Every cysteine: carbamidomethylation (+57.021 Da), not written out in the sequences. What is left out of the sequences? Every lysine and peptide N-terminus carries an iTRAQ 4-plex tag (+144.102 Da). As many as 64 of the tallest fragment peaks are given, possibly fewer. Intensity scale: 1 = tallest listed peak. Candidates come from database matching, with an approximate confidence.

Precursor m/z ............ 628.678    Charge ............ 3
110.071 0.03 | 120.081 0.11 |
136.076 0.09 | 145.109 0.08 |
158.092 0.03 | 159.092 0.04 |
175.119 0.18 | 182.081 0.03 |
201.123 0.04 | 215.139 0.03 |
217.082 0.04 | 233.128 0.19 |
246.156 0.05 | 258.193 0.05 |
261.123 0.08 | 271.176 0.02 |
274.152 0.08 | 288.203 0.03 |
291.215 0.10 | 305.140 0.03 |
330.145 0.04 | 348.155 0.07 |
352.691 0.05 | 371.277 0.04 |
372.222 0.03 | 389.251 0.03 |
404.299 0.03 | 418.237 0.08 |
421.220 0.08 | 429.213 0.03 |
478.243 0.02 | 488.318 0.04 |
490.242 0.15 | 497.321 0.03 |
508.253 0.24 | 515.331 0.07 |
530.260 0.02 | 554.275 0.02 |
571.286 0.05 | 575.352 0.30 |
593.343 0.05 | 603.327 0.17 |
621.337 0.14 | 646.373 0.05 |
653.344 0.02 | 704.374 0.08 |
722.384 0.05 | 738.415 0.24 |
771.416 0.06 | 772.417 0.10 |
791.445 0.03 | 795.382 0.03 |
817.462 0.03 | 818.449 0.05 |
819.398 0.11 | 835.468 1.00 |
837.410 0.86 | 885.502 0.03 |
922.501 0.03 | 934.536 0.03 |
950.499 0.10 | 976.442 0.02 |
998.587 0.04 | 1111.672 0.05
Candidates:
1. EFSITDLVPYSVTLR, almost certain
PTMs: only the fixed ones | Elemental formula: C84[13C]3H138N19[15N]O26 | Calculated monoisotopic mass: 1883.0162 Da | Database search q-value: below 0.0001 | Protein: Heat shock 70 kDa protein 4L (Hspa4l, P48722) | Precursor neutral mass: 1883.012 Da | Order taken from the database: none
Peak assignments:
* 175.119 = y1
* 288.203 = y2
* 389.251 = y3
* 488.318 = y4
* 575.352 = y5
* 738.415 = y6
* 835.468 = y7
* 418.237 = y7^2
* 934.536 = y8
* 274.152 = b1
* 421.220 = b2
* 508.253 = b3
* 621.337 = b4
* 722.384 = b5
* 837.410 = b6
* 950.499 = b7
* 158.092 = y1-NH3
* 271.176 = y2-NH3
* 372.222 = y3-NH3
* 817.462 = y7-H2O
* 818.449 = y7-NH3
* 490.242 = b3-H2O
* 603.327 = b4-H2O
* 704.374 = b5-H2O
* 819.398 = b6-H2O
* 246.156 = a1
* 593.343 = a4
* 922.501 = a7
* 201.123 = SI internal
* 215.139 = IT internal
* 217.082 = TD internal
* 233.128 = PY-CO internal
* 261.123 = PY internal
* 330.145 = PYS-H2O internal
* 348.155 = PYS internal
* 120.081 = immonium F
* 136.076 = immonium Y
* 145.109 = whole tag

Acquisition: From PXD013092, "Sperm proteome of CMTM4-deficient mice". Source species: Mus musculus. The sample: material: sperm; itraq mix: Cmtm4 knockout and wild type. Protease for the digest: trypsin. Source instrument: Q Exactive.